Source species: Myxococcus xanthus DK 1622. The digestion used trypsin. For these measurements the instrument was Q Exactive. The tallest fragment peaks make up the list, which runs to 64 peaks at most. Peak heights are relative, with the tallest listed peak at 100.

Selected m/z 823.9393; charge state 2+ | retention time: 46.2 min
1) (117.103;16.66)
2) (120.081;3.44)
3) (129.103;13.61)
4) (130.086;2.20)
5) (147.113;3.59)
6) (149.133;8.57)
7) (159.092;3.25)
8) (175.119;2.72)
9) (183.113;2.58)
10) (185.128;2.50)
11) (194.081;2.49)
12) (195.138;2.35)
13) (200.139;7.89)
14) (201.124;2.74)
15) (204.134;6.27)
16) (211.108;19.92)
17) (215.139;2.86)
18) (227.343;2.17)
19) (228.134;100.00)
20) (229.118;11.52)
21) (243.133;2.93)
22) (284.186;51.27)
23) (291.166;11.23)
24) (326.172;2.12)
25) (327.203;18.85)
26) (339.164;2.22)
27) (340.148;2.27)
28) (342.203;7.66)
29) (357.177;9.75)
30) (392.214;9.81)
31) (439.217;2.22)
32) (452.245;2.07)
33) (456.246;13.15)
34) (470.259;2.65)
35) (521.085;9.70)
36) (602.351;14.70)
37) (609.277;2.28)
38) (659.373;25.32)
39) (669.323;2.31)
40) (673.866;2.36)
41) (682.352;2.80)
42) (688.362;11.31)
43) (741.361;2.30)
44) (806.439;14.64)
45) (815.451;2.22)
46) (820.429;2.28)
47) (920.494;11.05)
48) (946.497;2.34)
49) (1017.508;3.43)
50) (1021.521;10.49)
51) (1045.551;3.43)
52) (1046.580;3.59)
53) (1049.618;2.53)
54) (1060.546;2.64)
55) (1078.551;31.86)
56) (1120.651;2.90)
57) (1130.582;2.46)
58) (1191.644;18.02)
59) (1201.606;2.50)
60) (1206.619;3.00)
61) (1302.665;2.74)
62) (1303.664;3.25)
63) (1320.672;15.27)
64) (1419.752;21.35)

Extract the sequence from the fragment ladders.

The precursor is at m/z 823.9393, its charge is 2+, and its neutral mass is 1645.864 Da.

y ladder (C-terminus first), start = water + proton (19.018):
y1 147.113: +128.095 = K
y2 204.134: +57.021 = G
y3 291.166: +87.032 = S
y4 392.214: +101.048 = T
y6 602.351: +210.137 = a gap consistent with L/I + P
y7 659.373: +57.022 = G
y8 806.439: +147.066 = F
y9 920.494: +114.055 = N
y11 1078.551: +158.057 = a gap consistent with A + S, or G + T
y12 1191.644: +113.093 = L/I
y13 1320.672: +129.028 = E
y14 1419.752: +99.080 = V
Gap from the last y ion to MH+: 227.12 = a gap consistent with A + R, or L/I + N, or Q + V

b ions: N-terminus first, starting mass one proton (1.007):
b2 228.134: +227.127 = a gap consistent with A + R, or L/I + N, or Q + V
b3 327.203: +99.069 = V
b4 456.246: +129.043 = E

What the steps support is [227.127 Da]VEL[158.057 Da]NFG[210.137 Da]TSGK; they leave the rest open. L = Leu or Ile.

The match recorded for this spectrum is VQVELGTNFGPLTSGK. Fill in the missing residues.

- VQ: calculated 227.127, observed 227.127
- GT: calculated 158.069, observed 158.057
- PL: calculated 210.137, observed 210.137
Its calculated mass is 1645.868 Da, and the precursor gives 1645.864.

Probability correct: 99%
Identified fragments: 147.11: y(1), 204.13: y(2), 291.17: y(3), 392.21: y(4), 602.35: y(6), 659.37: y(7), 806.44: y(8), 920.49: y(9), 1021.52: y(10), 1078.55: y(11), 1191.64: y(12), 1320.67: y(13), 1419.75: y(14), 228.13: b(2), 327.20: b(3), 456.25: b(4), 129.10: y(1)-18, 130.09: y(1)-17, 1060.55: y(11)-18, 1302.67: y(13)-18, 1303.66: y(13)-17, 211.11: b(2)-17, 439.22: b(4)-17, 200.14: a(2), 201.12: internal-VE-28, 215.14: internal-LT, 229.12: internal-VE, 243.13: internal-EL, 339.16: internal-QVE-18, 342.20: internal-VEL, 357.18: internal-QVE, 470.26: internal-QVEL, 120.08: imm. F